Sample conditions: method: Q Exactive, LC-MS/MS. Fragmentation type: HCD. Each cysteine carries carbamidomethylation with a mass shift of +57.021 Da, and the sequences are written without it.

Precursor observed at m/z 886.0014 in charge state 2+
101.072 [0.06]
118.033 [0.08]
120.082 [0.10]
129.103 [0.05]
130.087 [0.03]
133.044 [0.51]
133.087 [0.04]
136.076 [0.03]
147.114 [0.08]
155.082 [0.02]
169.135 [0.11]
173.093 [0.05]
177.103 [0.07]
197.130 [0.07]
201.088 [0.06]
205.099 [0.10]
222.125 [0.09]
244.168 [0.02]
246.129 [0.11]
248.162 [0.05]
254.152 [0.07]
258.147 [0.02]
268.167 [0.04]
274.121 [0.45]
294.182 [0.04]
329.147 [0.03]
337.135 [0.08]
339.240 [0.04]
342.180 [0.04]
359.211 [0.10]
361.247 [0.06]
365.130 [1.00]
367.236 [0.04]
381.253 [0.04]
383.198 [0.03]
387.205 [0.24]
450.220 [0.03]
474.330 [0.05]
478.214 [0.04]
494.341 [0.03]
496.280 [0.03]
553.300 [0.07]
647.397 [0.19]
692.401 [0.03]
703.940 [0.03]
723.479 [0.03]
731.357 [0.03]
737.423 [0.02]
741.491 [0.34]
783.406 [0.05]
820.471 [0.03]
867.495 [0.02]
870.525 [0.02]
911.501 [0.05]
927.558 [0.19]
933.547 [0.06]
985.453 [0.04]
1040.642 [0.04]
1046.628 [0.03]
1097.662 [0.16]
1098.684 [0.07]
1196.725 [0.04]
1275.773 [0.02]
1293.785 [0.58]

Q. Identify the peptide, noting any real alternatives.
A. GFCIPVGLGEPGLLLTK - very high, 99%

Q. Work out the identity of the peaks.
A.
ion	m/z
y1	147.114
y2	248.162
y3	361.247
y4	474.330
y7	741.491
y9	927.558
y10	1040.642
y11	1097.662
y12	1196.725
y13	1293.785
y13++	647.397
y14++	703.940
b2	205.099
b3	365.130
b4	478.214
b7	731.357
y1-H2O	129.103
y1-NH3	130.087
y7-H2O	723.479
y13-H2O	1275.773
a2	177.103
a3	337.135
a4	450.220
PG internal	155.082
PV-CO internal	169.135
PV internal	197.130
PVG internal	254.152
PGL internal	268.167
IPVG internal	367.236
PGLL internal	381.253
PVGLGE internal	553.300
immonium F	120.082
immonium C(cam)	133.044

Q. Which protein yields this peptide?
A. Long-chain fatty acid transport protein 5 (SLC27A5, Q9Y2P5), residues 482 to 498.

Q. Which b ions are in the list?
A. b2, b3, b4 and b7.